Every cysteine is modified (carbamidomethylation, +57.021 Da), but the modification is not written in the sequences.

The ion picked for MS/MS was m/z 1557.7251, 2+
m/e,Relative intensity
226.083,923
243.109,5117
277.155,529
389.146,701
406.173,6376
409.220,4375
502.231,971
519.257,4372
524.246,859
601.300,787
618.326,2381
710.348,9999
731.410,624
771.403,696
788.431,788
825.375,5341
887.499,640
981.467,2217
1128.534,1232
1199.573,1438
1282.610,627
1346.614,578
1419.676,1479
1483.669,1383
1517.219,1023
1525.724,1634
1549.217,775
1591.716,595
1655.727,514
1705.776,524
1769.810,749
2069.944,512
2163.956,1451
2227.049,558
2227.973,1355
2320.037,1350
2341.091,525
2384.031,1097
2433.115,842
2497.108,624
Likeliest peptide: NQYLVLGVGTNWNGDHM(ox)AFGVN(deam)SVDSFR
Confidence in the match: 98%
Molecular formula: C137H200N38O44S
Calculated monoisotopic mass: 3113.4301 Da
Bond coverage: 17 of 27
Precursor neutral mass: 3113.436 Da
Order not fixed by the main ion series: N1-Q2, G9-N13, G14-D15, G20-V21, S23-V24, S26-R28
Fragment assignments: 226.08 = b2-NH3 | 243.11 = b2 | 277.16 = internal-YL | 389.15 = b3-NH3 | 406.17 = b3 | 409.22 = y3 | 502.23 = b4-NH3 | 519.26 = b4 | 524.25 = y4 | 601.30 = b5-NH3 | 618.33 = b5 | 710.35 = y6 | 731.41 = b6 | 771.40 = b7-NH3 | 788.43 = b7 | 825.38 = y7 | 887.50 = b8 | 981.47 = y9 | 1128.53 = y10 | 1199.57 = y11 | 1282.61 = y12-CH4SO | 1346.61 = y12 | 1419.68 = y13-CH4SO | 1483.67 = y13 | 1525.72 = precursor-CH4SO 2+ | 1549.22 = precursor-NH3 2+ | 1591.72 = y15-CH4SO | 1655.73 = y15 | 2163.96 = y20-CH4SO | 2320.04 = y22-CH4SO | 2341.09 = b22-CH4SO | 2384.03 = y22 | 2433.12 = y23-CH4SO | 2497.11 = y23

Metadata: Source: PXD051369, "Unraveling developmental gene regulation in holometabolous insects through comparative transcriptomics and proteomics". The sample was obtained from Bombyx mori. Conditions of this sample: material: whole animal; time: egg, freshly laid (white); stage: egg. The peptides result from digestion with trypsin. Instrument used: Orbitrap Exploris 480. Fragmentation used: HCD.